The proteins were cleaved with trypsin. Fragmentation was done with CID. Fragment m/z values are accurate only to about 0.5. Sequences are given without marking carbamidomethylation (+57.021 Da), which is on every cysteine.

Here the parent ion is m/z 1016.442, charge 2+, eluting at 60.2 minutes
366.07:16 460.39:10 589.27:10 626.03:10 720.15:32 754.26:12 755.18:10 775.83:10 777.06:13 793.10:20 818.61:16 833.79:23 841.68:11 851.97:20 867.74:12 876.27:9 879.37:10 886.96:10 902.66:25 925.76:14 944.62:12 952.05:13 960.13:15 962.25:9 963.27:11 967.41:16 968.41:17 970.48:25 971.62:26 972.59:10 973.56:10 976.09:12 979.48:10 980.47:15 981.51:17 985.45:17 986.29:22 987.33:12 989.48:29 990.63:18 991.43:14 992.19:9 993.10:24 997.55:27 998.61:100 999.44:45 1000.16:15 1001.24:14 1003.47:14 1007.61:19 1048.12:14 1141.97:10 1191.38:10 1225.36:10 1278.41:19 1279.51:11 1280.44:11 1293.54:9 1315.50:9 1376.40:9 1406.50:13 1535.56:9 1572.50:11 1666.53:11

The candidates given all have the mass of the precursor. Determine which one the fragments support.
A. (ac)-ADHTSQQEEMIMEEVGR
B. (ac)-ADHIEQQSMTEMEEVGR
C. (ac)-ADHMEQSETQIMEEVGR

C ((ac)-ADHMEQSETQIMEEVGR).

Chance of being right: 0.99
Marked peaks: 366.07 is b3, 460.39 is y4, 589.27 is y5, 626.03 is b5, 720.15 is y6, 754.26 is b6, 833.79 is y14^2, 902.66 is y15^2, 960.13 is y16^2, 970.48 is b8, 1007.61 is precursor-H2O^2, 1191.38 is y10, 1278.41 is y11, 1279.51 is y11 iso1, 1406.50 is y12, 1535.56 is y13, 1572.50 is b13, 1666.53 is y14